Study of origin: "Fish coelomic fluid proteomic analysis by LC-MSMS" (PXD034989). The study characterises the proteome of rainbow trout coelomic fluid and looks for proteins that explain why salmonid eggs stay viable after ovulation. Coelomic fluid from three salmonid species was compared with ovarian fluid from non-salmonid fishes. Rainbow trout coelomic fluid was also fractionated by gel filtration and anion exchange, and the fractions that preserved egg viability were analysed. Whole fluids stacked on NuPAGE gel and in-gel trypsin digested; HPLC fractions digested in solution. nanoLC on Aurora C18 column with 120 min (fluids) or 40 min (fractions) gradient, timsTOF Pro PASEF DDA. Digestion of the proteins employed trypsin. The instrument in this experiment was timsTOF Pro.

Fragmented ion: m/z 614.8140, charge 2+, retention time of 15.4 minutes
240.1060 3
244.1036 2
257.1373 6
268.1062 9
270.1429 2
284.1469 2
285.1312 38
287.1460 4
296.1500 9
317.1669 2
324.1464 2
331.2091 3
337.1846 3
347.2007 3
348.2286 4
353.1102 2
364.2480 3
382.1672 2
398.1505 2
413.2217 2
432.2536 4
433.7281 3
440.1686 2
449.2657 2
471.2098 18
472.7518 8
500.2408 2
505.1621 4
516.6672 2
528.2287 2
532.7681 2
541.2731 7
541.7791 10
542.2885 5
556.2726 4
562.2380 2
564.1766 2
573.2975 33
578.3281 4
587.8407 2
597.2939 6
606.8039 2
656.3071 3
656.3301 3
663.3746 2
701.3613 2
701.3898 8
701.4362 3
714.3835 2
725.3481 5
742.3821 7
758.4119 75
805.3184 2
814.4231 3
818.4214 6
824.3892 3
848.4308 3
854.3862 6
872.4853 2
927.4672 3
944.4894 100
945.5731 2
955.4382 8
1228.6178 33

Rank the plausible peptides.
FHWGKPETAR
Match confidence: confident

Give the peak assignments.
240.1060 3 none
244.1036 2 none
257.1373 6 a2
268.1062 9 none
270.1429 2 none
284.1469 2 none
285.1312 38 b2
287.1460 4 y5++
296.1500 9 internal HW-CO
317.1669 2 none
324.1464 2 internal HW
331.2091 3 none
337.1846 3 none
347.2007 3 y3
348.2286 4 none
353.1102 2 none
364.2480 3 none
382.1672 2 none
398.1505 2 none
413.2217 2 none
432.2536 4 none
433.7281 3 none
440.1686 2 none
449.2657 2 none
471.2098 18 b3
472.7518 8 y8++
500.2408 2 a4
505.1621 4 none
516.6672 2 none
528.2287 2 b4
532.7681 2 y9-NH3++
541.2731 7 y9++
541.7791 10 none
542.2885 5 none
556.2726 4 y5-NH3
562.2380 2 none
564.1766 2 none
573.2975 33 y5
578.3281 4 none
587.8407 2 none
597.2939 6 none
606.8039 2 none
656.3071 3 none
656.3301 3 b5
663.3746 2 none
701.3613 2 none
701.3898 8 y6
701.4362 3 none
714.3835 2 none
725.3481 5 none
742.3821 7 none
758.4119 75 y7
805.3184 2 none
814.4231 3 none
818.4214 6 none
824.3892 3 none
848.4308 3 none
854.3862 6 none
872.4853 2 none
927.4672 3 y8-NH3
944.4894 100 y8
945.5731 2 none
955.4382 8 none
1228.6178 33 prec

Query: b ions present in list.
b2, b3, b4 and b5.